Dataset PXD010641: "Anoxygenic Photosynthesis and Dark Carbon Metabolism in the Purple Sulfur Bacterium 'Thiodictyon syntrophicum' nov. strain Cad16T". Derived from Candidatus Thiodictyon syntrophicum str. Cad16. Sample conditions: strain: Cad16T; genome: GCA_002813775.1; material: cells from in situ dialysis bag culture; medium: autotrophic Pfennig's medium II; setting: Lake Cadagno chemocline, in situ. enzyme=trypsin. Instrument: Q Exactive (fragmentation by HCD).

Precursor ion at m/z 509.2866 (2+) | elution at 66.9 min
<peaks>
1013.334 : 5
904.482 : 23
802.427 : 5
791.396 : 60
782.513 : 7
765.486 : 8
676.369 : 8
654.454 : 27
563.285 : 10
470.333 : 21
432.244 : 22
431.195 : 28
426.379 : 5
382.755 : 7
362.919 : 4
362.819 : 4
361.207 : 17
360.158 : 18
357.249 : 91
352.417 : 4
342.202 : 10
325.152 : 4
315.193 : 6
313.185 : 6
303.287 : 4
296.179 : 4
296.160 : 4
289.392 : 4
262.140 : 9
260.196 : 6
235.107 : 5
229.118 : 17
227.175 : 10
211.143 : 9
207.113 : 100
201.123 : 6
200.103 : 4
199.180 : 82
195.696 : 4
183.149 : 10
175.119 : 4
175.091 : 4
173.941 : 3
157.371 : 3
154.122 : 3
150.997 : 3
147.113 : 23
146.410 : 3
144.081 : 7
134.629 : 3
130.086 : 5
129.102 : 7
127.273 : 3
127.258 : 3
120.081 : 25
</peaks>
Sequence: LLDLMAVDK
P(correct): 0.99
Mods: none; Theoretical neutral mass: 1016.5576 Da; Mass error: +1.0 ppm; Share of listed intensity explained: 43%; Bond coverage: 8 of 8; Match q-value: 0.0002; Stretches of unproven order: none
Fragment assignments: 129.102 [y(1)-H2O] | 130.086 [y(1)-NH3] | 147.113 [y(1)] | 199.180 [a(2)] | 227.175 [b(2)] | 262.140 [y(2)] | 342.202 [b(3)] | 360.158 [internal DLM] | 361.207 [y(3)] | 431.195 [internal DLMA] | 432.244 [y(4)] | 563.285 [y(5)] | 676.369 [y(6)] | 791.396 [y(7)] | 904.482 [y(8)]
Another precursor seems to contribute: SFQAILPLK, 2+, precursor 508.81. Ions: 235.107 [b(2)] | 260.196 [y(2)] | 357.249 [y(3)] | 470.333 [y(4)] | 654.454 [y(6)] | 782.513 [y(7)]